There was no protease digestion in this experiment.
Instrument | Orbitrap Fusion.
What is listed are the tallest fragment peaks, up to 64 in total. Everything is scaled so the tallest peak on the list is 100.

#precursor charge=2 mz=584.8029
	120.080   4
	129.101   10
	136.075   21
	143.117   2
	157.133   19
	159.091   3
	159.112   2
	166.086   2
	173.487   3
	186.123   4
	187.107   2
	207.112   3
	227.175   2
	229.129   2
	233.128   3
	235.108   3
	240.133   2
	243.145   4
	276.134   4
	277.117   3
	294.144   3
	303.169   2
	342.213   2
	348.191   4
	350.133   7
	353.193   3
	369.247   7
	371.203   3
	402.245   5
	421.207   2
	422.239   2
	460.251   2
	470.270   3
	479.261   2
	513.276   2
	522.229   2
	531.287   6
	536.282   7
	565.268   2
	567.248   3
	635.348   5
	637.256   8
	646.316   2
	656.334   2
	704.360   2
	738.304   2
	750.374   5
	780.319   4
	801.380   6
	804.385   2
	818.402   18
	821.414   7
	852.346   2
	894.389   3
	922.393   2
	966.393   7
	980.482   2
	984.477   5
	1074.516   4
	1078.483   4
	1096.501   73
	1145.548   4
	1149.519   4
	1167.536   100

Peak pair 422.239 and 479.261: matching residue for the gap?
It works out to 57.022, which fits glycine (G) (residue mass 57.021).

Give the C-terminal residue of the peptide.
Phenylalanine, i.e. F.

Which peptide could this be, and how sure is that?
ALYADVGGKQF
Match probability: 99%
Competing matches: -

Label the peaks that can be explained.
120.080 imm. F
136.075 imm. Y
157.133 a2
166.086 y1
243.145 GGK internal
276.134 y2-H2O
277.117 y2-NH3
294.144 y2
342.213 VGGK internal
348.191 b3
350.133 YAD internal
371.203 GGKQ internal
422.239 y3
479.261 y4
536.282 y5
635.348 y6
750.374 y7
804.385 y8-NH3
821.414 y8
984.477 y9

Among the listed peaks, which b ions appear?
b3.

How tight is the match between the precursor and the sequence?
Error -1.0 ppm vs. calculated m/z 584.8035.

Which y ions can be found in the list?
y1, y2, y3, y4, y5, y6, y7, y8 and y9.